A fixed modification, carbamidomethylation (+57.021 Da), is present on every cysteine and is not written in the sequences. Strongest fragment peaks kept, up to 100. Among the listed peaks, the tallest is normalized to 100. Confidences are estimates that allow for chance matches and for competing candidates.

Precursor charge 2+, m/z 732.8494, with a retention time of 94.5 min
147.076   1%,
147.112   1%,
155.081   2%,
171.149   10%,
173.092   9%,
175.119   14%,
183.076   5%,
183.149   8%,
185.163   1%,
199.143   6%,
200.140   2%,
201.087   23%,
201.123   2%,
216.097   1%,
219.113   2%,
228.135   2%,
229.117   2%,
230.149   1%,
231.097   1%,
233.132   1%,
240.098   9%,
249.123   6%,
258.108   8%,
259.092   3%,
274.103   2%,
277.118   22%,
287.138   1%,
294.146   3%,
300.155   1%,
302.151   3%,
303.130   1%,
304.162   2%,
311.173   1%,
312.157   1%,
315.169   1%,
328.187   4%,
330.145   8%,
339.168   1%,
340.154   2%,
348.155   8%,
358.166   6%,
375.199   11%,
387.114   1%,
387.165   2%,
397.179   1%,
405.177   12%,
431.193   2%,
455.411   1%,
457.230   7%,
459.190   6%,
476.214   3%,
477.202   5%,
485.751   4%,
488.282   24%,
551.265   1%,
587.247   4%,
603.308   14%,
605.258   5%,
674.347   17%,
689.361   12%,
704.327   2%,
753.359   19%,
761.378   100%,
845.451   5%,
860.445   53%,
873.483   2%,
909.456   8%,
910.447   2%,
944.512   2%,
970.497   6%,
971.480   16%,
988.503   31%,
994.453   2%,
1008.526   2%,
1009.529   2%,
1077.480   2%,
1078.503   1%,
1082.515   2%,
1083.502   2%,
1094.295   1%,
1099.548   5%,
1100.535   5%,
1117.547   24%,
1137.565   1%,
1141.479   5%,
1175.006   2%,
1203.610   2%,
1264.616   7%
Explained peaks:
  175.12 y1 +R
  304.16 y2 +E
  375.20 y3 +A
  488.28 y4 +I
  603.31 y5 +D
  674.35 y6 +A
  761.38 y7 +S
  860.45 y8 +V
  988.50 y9 +Q
  1117.55 y10 +E
  1264.62 y11 +F
  201.09 b2 +EA
  348.16 b3 +F
  477.20 b4 +E
  605.26 b5 +Q
  704.33 b6 +V
  287.14 y2-NH3
  970.50 y9-H2O
  971.48 y9-NH3
  485.75 y9-H2O 2+
  1099.55 y10-H2O
  183.08 b2-H2O
  330.15 b3-H2O
  459.19 b4-H2O
  587.25 b5-H2O
  173.09 a2
  200.14 internal QV-CO
  201.12 internal DI-CO
  219.11 internal AF
  228.14 internal QV
  229.12 internal DI
  240.10 internal EQ-H2O
  249.12 internal FE-CO
  258.11 internal EQ
  274.10 internal SAD
  277.12 internal FE
  300.16 internal ADI
  315.17 internal QVS
  387.17 internal FEQ-H2O
  405.18 internal FEQ
  476.21 internal AFEQ
Possible identities:
- EAFEQVSADIAER | 0.99
Molecular formula: C62H97N17O24
Calculated mass: 1463.6892 Da
Bond coverage: 11 of 12
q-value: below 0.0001
Species: Bdellovibrio bacteriovorus
Precursor neutral mass: 1463.684 Da

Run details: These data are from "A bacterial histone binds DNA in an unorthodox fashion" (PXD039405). The enzyme used for digestion was trypsin. Precursor fragmentation: HCD.